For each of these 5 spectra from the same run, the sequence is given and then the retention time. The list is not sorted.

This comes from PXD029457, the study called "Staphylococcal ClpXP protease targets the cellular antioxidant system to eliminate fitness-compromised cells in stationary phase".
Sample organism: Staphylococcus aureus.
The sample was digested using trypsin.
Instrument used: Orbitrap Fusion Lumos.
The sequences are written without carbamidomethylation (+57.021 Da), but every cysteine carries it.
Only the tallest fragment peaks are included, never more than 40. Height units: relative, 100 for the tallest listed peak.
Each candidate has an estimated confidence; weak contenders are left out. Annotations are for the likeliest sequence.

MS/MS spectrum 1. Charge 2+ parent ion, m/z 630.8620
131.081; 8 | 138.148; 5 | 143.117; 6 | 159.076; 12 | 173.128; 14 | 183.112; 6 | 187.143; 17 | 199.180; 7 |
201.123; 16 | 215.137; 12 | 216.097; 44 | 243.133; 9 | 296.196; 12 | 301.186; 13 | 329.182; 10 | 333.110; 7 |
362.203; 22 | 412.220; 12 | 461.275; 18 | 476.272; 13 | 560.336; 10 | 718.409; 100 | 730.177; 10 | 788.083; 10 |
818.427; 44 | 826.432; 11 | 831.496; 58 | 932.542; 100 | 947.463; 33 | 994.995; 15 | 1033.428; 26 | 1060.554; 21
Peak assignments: 362.203 is y3 +SQK | 461.275 is y4 +V | 560.336 is y5 +V | 718.409 is y7 +GT | 831.496 is y8 +I | 932.542 is y9 +T | 159.076 is b2 +SA | 216.097 is b3 +G | 329.182 is b4 +L | 412.220 is b5-H2O | 131.081 is a2 | 301.186 is a4 | 173.128 is internal-TV-CO | 183.112 is internal-TV-H2O | 187.143 is internal-LT-CO | 201.123 is internal-TV | 215.137 is internal-LT
Leading candidate: SAGLTIGTVVSQK
Probability correct: 0.99
RT: 40.6 min

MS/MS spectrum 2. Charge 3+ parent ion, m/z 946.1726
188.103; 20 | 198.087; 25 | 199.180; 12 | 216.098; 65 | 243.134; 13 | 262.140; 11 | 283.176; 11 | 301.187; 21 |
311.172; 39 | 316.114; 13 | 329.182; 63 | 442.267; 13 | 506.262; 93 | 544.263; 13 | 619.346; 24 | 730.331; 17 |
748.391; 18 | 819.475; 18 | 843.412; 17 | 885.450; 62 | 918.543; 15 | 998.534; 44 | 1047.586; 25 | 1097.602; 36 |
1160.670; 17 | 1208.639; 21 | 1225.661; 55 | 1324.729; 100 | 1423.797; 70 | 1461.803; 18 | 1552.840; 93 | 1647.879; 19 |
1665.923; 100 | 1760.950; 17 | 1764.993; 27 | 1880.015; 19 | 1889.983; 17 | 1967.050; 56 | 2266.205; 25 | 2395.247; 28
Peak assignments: 262.140 is y2 +DK | 506.262 is y4 +PF | 619.346 is y5 +L | 748.391 is y6 +E | 885.450 is y7 +H | 998.534 is y8 +I | 1097.602 is y9 +V | 1225.661 is y10 +Q | 1324.729 is y11 +V | 1423.797 is y12 +V | 1552.840 is y13 +E | 1665.923 is y14 +L | 1764.993 is y15 +V | 1880.015 is y16 +D | 1967.050 is y17 +S | 2266.205 is y20 +GEL | 2395.247 is y21 +E | 216.098 is b2 +NT | 329.182 is b3 +L | 442.267 is b4 +I | 1208.639 is y10-NH3 | 198.087 is b2-H2O | 311.172 is b3-H2O | 188.103 is a2 | 301.187 is a3 | 243.134 is internal-IE | 316.114 is internal-EGE
Leading candidate: NTLIEGELSDVLEVVQVIHELPFDK
Probability correct: 0.99
RT: 137.4 min

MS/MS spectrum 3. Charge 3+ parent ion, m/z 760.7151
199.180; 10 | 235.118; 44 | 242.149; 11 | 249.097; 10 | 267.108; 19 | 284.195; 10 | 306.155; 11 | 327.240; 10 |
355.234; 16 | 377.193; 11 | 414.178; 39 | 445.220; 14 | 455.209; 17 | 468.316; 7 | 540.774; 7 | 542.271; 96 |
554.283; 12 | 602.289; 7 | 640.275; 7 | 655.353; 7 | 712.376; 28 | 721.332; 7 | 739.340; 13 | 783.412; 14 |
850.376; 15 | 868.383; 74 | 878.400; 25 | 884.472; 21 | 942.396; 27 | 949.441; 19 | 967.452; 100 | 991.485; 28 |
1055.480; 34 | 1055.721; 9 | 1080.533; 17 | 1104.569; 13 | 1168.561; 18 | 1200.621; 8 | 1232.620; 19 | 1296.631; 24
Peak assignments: 445.220 is y4 | 542.271 is y5 +P | 655.353 is y6 +I | 712.376 is y7 +G | 783.412 is y8 +A | 884.472 is y9 +T | 267.108 is b2 +EH | 414.178 is b3 +F | 640.275 is b5 +PE | 739.340 is b6 +V | 868.383 is b7 +E | 967.452 is b8 +V | 1080.533 is b9 +I | 540.774 is b9^2 | 249.097 is b2-H2O | 721.332 is b6-H2O | 850.376 is b7-H2O | 949.441 is b8-H2O | 235.118 is internal-PH | 242.149 is internal-AGI | 306.155 is internal-PHA | 377.193 is internal-PHAA | 554.283 is internal-PEVEV
Leading candidate: EHFPEVEVISGTATAGIPHAAF
Probability correct: 0.99
RT: 102.0 min

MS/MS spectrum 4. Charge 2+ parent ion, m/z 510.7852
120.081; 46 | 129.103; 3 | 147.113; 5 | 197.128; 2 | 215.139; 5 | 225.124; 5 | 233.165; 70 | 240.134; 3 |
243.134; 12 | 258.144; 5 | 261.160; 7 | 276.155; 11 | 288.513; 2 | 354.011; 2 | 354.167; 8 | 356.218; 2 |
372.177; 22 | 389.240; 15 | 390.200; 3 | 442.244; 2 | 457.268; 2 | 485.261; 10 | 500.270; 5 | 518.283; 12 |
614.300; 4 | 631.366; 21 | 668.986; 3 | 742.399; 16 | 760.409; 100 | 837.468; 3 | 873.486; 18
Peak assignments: 147.113 is y1 +K | 276.155 is y2 +E | 389.240 is y3 +I | 518.283 is y4 +E | 631.366 is y5 +I | 760.409 is y6 +E | 873.486 is y7 +I | 261.160 is b2 +FI | 390.200 is b3 +E | 129.103 is y1-H2O | 258.144 is y2-H2O | 500.270 is y4-H2O | 742.399 is y6-H2O | 233.165 is a2 | 215.139 is internal-IE-CO | 225.124 is internal-IE-H2O | 243.134 is internal-IE | 354.167 is internal-EIE-H2O | 356.218 is internal-IEI | 372.177 is internal-EIE | 485.261 is internal-IEIE | 120.081 is imm(F)
Leading candidate: FIEIEIEK
Probability correct: 0.99
RT: 56.2 min

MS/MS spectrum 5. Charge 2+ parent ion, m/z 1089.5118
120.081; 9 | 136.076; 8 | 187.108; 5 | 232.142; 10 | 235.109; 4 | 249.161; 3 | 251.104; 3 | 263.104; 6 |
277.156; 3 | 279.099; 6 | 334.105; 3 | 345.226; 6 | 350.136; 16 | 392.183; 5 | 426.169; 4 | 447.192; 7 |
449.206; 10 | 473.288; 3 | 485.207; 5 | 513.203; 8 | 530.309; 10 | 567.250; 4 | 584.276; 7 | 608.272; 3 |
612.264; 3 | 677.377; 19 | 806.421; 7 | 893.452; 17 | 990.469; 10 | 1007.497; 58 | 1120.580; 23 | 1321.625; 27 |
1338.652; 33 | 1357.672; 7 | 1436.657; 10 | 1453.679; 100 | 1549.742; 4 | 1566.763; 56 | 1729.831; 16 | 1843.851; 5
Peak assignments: 232.142 is y2 +GR | 345.226 is y3 +I | 473.288 is y4 +Q | 530.309 is y5 +G | 677.377 is y6 +F | 806.421 is y7 +E | 893.452 is y8 +S | 1007.497 is y9 +N | 1120.580 is y10 +I | 1338.652 is y11 +W(diox) | 1453.679 is y12 +D | 1566.763 is y13 +I | 1729.831 is y14 +Y | 187.108 is b2 +VS | 449.206 is b4 +FD | 612.264 is b5 +Y | 990.469 is y9-NH3 | 1321.625 is y11-NH3 | 1436.657 is y12-NH3 | 1549.742 is y13-NH3 | 584.276 is a5 | 235.109 is internal-SF | 249.161 is internal-YI-CO | 251.104 is internal-DY-CO | 263.104 is internal-FD | 277.156 is internal-YI | 279.099 is internal-DY | 334.105 is internal-DW(diox) | 350.136 is internal-SFD | 392.183 is internal-DYI | 426.169 is internal-FDY | 447.192 is internal-IDW(diox) | 513.203 is internal-SFDY | 120.081 is imm(F) | 136.076 is imm(Y)
Leading candidate: VSFDYIDW(diox)INSEFGQIGR
Probability correct: 0.90
RT: 125.8 min